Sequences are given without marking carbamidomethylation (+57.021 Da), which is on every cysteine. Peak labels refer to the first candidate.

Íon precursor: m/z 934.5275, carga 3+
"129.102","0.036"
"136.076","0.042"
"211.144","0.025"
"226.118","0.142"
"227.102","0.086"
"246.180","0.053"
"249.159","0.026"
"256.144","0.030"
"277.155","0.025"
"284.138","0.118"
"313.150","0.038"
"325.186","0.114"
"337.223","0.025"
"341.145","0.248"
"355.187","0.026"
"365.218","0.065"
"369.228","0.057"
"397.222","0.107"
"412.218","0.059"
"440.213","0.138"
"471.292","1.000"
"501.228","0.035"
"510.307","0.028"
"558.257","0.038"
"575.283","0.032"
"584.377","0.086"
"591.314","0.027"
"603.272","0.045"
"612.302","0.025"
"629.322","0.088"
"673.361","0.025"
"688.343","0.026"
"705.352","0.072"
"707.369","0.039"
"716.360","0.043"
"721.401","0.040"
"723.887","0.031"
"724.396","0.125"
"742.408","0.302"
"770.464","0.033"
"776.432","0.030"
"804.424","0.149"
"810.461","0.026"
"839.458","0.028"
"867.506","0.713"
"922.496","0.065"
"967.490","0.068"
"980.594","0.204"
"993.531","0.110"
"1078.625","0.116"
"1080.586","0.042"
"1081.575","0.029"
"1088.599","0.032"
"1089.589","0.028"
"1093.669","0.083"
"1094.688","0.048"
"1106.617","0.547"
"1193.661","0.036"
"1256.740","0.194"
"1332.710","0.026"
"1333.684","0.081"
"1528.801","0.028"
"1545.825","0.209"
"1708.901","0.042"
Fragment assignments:
ion	m/z
y(2) +VK	246.180
y(4) +PQ	471.292
y(5) +I	584.377
y(6) +W	770.464
y(7) +P	867.506
y(8) +L	980.594
y(9) +I	1093.669
y(10) +Y	1256.740
b(5)	501.228
b(6) +K	629.322
b(7) +L	742.408
b(8) +P	839.458
b(10) +PG	993.531
b(11) +L	1106.617
b(13) +PE	1332.710
b(14)++ +N	723.887
b(15) +V	1545.825
b(16) +Y	1708.901
y(1)-H2O	129.102
y(19)-NH3++	1078.625
b(6)-NH3	612.302
b(7)-H2O	724.396
b(11)-H2O	1088.599
b(11)-NH3	1089.589
b(15)-NH3	1528.801
internal-LP	211.144
internal-PQ	226.118
internal-PE	227.102
internal-YI-CO	249.159
internal-PW-CO	256.144
internal-YI	277.155
internal-PW	284.138
internal-PQV	325.186
internal-PEN	341.145
internal-LPPG	365.218
internal-LPW	397.222
internal-PENV	440.213
internal-ILPW	510.307
internal-PPGLPE	591.314
internal-PENVY	603.272
internal-PENVYI	716.360
internal-PWIPQV	721.401
imm. Y	136.076
Potential peptides:
#1 IANSDKLPPGLPENVYILPWIPQVK, 99%
Elemental formula: C133H209N31O35
Theoretical neutral mass: 2800.5527 Da
Precursor mass error: +2.8 ppm
Bond coverage: 16 of 24
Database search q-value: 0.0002
Species: Apis mellifera
Residues whose order the peaks leave open: I1-D5, P9-G10, P12-E13, P22-Q23, V24-K25

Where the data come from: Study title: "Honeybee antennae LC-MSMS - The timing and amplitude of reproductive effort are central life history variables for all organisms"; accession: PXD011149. The sample is from Apis mellifera. Proteins were subjected to digestion with trypsin. Spectra from Q Exactive.